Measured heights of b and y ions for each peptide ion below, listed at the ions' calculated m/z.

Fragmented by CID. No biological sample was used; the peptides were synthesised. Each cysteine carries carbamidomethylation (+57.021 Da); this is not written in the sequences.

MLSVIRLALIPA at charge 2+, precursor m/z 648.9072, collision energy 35
[
1110.707(100) b(10)
555.857(38) b(10)++
526.845(23) y(10)++
997.623(23) b(9)
1052.683(18) y(10)
187.108(12) y(2)
604.383(12) b(11)++
884.539(12) b(8)
499.315(11) b(9)++
300.192(8) y(3)
245.132(4) b(2)
583.387(4) y(11)++
597.397(4) y(6)
413.276(3) y(4)
484.313(2) y(5)
866.582(2) y(8)
433.795(1) y(8)++
544.316(1) b(5)
700.417(1) b(6)
753.498(1) y(7)
813.502(1) b(7)
965.651(1) y(9)
]

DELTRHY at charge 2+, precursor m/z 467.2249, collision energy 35
[
459.209(100) b(4)
376.688(35) b(6)++
345.190(29) y(5)++
576.289(29) y(4)
409.711(27) y(6)++
245.077(22) b(2)
689.373(22) y(5)
752.369(20) b(6)
182.081(15) y(1)
319.140(10) y(2)
615.310(9) b(5)
475.241(7) y(3)
358.161(3) b(3)
288.648(1) y(4)++
]

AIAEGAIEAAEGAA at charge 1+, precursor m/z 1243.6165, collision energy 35
[
1154.569(100) b(13)
1026.510(28) b(11)
1083.532(27) b(12)
897.468(18) b(10)
826.430(14) b(9)
755.393(7) b(8)
513.267(2) b(6)
626.351(2) b(7)
1059.495(2) y(12)
618.273(1) y(7)
731.357(1) y(8)
988.458(1) y(11)
]

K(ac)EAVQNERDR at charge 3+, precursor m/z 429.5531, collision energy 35
[
494.252(100) y(8)++
558.773(31) y(9)++
409.199(21) y(6)++
458.733(12) y(7)++
300.155(9) b(2)
556.770(5) b(9)++
371.193(4) b(3)
175.119(3) y(1)
470.261(2) b(4)
223.627(1) y(3)++
]

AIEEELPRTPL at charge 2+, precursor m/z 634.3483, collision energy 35
[
583.356(100) y(5)
685.340(54) b(6)
568.801(23) b(10)++
572.256(16) b(5)
1039.542(16) b(9)
696.440(13) y(6)
542.288(12) y(9)++
229.155(8) y(2)
825.483(7) y(7)
954.525(7) y(8)
486.303(5) y(4)
443.214(4) b(4)
938.494(4) b(8)
330.202(3) y(3)
520.275(3) b(9)++
1083.568(3) y(9)
314.171(2) b(3)
598.830(2) y(10)++
782.393(2) b(7)
469.751(1) b(8)++
]

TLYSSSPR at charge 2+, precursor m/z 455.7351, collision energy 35
[
696.331(100) y(6)
215.139(34) b(2)
446.236(22) y(4)
533.268(20) y(5)
378.202(11) b(3)
348.669(8) y(6)++
359.204(4) y(3)
272.172(2) y(2)
552.266(2) b(5)
465.234(1) b(4)
]

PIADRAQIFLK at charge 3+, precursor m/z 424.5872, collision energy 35
[
531.309(100) y(9)++
587.851(19) y(10)++
211.144(5) b(2)
506.782(5) b(9)++
407.265(4) y(3)
433.248(4) b(8)++
147.113(3) y(1)
376.706(3) b(7)++
495.790(3) y(8)++
260.197(2) y(2)
324.708(2) y(5)++
397.208(2) b(4)
438.277(2) y(7)++
260.678(1) y(4)++
520.349(1) y(4)
563.324(1) b(10)++
865.489(1) b(8)
1012.557(1) b(9)
]

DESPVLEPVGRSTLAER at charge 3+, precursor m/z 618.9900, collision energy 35
[
762.431(100) y(14)++
805.947(62) y(15)++
245.077(21) b(2)
543.307(21) y(10)++
332.109(19) b(3)
607.828(18) y(11)++
664.370(17) y(12)++
713.904(11) y(13)++
770.357(6) b(7)
528.230(4) b(5)
641.314(4) b(6)
445.246(3) y(8)++
304.162(1) y(2)
488.283(1) y(4)
590.304(1) b(11)++
676.362(1) y(6)
684.344(1) b(13)++
]

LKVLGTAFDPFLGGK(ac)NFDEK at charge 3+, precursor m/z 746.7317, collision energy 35
[
936.442(100) y(8)
652.294(49) y(5)
647.327(28) y(11)++
525.267(26) y(9)++
879.421(25) y(7)
945.540(25) b(9)
982.020(17) b(18)++
1049.526(17) y(9)
1189.662(16) b(11)
1046.541(14) b(19)++
468.725(13) y(8)++
595.334(11) b(11)++
793.951(10) b(15)++
704.841(9) y(12)++
1302.746(8) b(12)
850.972(7) b(16)++
892.928(7) y(16)++
538.251(6) y(4)
680.387(6) b(13)++
822.399(6) y(6)
924.506(6) b(17)++
391.182(5) y(3)
830.513(5) b(8)
276.155(4) y(2)
440.214(4) y(7)++
612.408(4) b(6)
949.470(4) y(17)++
999.004(4) y(18)++
411.703(3) y(6)++
683.445(3) b(7)
708.898(3) b(14)++
778.375(3) y(13)++
813.894(3) y(14)++
454.339(2) b(4)
473.274(2) b(9)++
598.801(2) y(10)++
1196.595(2) y(10)
1293.647(2) y(11)
1359.767(2) b(13)
242.186(1) b(2)
341.255(1) b(3)
511.360(1) b(5)
521.800(1) b(10)++
1042.593(1) b(10)
]

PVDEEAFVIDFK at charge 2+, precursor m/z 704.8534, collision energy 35
[
1212.578(100) y(10)
839.466(52) y(7)
621.361(41) y(5)
768.429(40) y(6)
1115.526(38) b(10)
887.415(35) b(8)
294.181(34) y(2)
968.509(34) y(8)
522.292(33) y(4)
641.278(31) b(6)
409.208(30) y(3)
788.346(24) b(7)
1000.499(24) b(9)
570.241(22) b(5)
656.327(22) y(11)++
1097.551(19) y(9)
441.198(17) b(4)
312.155(16) b(3)
1311.647(13) y(11)
1262.594(6) b(11)
484.758(4) y(8)++
549.279(4) y(9)++
384.718(3) y(6)++
420.237(2) y(7)++
]

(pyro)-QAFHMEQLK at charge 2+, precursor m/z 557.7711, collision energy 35
[
648.339(100) y(5)
467.204(86) b(4)
393.202(70) y(6)++
855.345(47) b(7)
517.298(38) y(4)
968.429(37) b(8)
727.287(30) b(6)
598.244(20) b(5)
785.397(15) y(6)
388.255(10) y(3)
260.197(9) y(2)
502.255(4) y(8)++
484.718(3) b(8)++
428.176(2) b(7)++
364.147(1) b(6)++
932.466(1) y(7)
]

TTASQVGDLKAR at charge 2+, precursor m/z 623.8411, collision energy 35
[
659.383(100) y(6)
487.335(71) y(4)
522.793(65) y(10)++
758.452(55) y(7)
973.543(20) y(9)
886.510(19) y(8)
602.362(17) y(5)
1044.580(17) y(10)
760.347(14) b(8)
573.317(13) y(11)++
588.299(12) b(6)
374.251(9) y(3)
489.230(8) b(5)
246.156(7) y(2)
1072.563(6) b(11)
203.103(4) b(2)
361.172(3) b(4)
873.431(3) b(9)
443.759(2) y(8)++
1001.526(2) b(10)
645.320(1) b(7)
]

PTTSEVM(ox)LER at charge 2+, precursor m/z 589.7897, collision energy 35
[
980.472(100) y(8)
879.424(48) y(7)
663.349(45) y(5)
792.392(32) y(6)
564.281(26) y(4)
1081.519(21) y(9)
516.230(18) b(5)
199.108(14) b(2)
417.246(14) y(3)
1004.461(10) b(9)
304.162(7) y(2)
615.298(7) b(6)
300.155(5) b(3)
387.187(5) b(4)
490.740(5) y(8)++
541.263(5) y(9)++
762.334(5) b(7)
175.119(4) y(1)
875.418(4) b(8)
440.216(3) y(7)++
]